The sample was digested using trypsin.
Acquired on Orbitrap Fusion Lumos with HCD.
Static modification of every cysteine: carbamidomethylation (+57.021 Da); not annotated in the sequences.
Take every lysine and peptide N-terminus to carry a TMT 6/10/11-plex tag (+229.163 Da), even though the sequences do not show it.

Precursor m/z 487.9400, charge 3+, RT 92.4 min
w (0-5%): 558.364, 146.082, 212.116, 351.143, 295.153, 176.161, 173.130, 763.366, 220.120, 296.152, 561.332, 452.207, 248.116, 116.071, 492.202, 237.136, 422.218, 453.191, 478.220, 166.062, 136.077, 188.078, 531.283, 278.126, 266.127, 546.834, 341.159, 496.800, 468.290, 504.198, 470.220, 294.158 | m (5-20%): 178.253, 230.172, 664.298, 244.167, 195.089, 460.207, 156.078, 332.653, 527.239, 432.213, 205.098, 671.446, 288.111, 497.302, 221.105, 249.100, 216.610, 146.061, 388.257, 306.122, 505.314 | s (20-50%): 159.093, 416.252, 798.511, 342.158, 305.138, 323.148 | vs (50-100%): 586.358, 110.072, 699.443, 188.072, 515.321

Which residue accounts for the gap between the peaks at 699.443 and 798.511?
The two peaks differ by 99.068; this matches valine (V), residue mass 99.068.

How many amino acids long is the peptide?
The peptide has 10 residues.

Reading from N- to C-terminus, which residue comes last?
W = tryptophan.

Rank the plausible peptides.
- WVALVHGQHW 99%

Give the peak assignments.
m/z 110.072: H immonium
m/z 159.093: W immonium
m/z 195.089: int. HG
m/z 205.098: y(1)
m/z 230.172: intact tag
m/z 237.136: int. VH
m/z 266.127: int. QH
m/z 294.158: int. VHG
m/z 323.148: int. HGQ
m/z 332.653: y(5)^2+
m/z 342.158: y(2)
m/z 388.257: a(1)
m/z 416.252: b(1)
m/z 422.218: int. VHGQ
m/z 452.207: y(3)-18
m/z 453.191: y(3)-17
m/z 460.207: int. HGQH
m/z 468.290: b(6)^2+
m/z 470.220: y(3)
m/z 496.800: b(7)^2+
m/z 515.321: b(2)
m/z 527.239: y(4)
m/z 558.364: a(3)
m/z 586.358: b(3)
m/z 664.298: y(5)
m/z 671.446: a(4)
m/z 699.443: b(4)
m/z 763.366: y(6)
m/z 798.511: b(5)

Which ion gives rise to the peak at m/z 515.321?
m/z 515.321 is due to b(2), that is, the first 2 residues (WV), charge 1+.

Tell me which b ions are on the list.
b1, b2, b3, b4, b5, b6 and b7.

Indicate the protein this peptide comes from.
Tfp pilus assembly protein ATPase PilM-like protein (Dhaf_3549, B8FQA6), residues 7 to 16.